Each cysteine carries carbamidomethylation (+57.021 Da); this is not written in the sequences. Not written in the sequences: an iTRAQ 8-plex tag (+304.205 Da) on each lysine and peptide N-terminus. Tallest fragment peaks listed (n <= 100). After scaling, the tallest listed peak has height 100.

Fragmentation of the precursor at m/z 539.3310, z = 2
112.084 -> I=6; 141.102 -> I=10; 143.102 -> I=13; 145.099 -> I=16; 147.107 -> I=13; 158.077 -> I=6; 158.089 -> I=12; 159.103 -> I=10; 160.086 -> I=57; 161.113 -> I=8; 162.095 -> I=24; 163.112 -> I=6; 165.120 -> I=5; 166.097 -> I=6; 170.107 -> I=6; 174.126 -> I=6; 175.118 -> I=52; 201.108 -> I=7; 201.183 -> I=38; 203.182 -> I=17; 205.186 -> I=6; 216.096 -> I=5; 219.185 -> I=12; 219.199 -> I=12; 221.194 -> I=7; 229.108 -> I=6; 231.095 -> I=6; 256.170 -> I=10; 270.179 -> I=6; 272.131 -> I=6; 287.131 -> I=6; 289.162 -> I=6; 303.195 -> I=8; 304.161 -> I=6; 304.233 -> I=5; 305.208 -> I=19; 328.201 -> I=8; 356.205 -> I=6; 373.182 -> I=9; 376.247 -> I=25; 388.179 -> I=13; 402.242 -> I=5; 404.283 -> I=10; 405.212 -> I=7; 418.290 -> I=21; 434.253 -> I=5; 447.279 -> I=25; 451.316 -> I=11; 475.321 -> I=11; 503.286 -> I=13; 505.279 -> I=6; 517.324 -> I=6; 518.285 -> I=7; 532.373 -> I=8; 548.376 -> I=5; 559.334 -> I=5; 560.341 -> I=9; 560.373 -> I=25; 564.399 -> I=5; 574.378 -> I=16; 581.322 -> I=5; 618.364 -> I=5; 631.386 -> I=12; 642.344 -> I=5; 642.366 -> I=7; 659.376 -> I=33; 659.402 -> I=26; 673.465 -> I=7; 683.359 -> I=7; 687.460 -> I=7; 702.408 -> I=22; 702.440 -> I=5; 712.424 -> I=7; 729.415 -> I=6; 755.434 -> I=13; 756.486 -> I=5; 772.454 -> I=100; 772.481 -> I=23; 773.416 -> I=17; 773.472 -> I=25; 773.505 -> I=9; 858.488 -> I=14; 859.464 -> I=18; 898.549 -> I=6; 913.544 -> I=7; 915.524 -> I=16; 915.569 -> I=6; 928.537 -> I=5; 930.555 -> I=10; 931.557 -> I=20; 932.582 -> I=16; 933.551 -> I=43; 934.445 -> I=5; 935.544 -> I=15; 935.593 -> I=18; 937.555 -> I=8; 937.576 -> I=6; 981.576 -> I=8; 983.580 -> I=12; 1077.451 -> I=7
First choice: AALLTER (confident, 99%)
Mods: only the fixed ones; Molecular formula: C40[13C]7H84N13[15N]O14; Monoisotopic mass: 1076.6497 Da; Bonds covered: 6 of 6; Observed mass: 1076.647 Da
Fragment assignments:
- 175.118: y1
- 376.247: b1
- 560.373: b3
- 447.279: b2
- 702.408: y6
- 388.179: y3-NH3
- 631.386: y5
- 158.089: y1-NH3
- 532.373: a3
- 405.212: y3
- 518.285: y4
- 673.465: b4
- 287.131: y2-NH3
- 304.161: y2
- 756.486: b5-H2O

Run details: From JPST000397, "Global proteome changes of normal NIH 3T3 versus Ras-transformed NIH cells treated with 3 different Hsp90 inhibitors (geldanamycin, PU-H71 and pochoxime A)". Sample origin: Mus musculus. Experimental condition: material: cultured fibroblast cells; time: 24 h treatment; medium: DMEM with 10% fetal bovine serum; mixed in run: normal NIH-3T3 and Ras-transformed NIH-3T3 cells treated with vehicle (DMSO), geldanamycin, PU-H71 or pochoxime A. The peptides result from digestion with trypsin. These spectra were measured on TripleTOF 5600.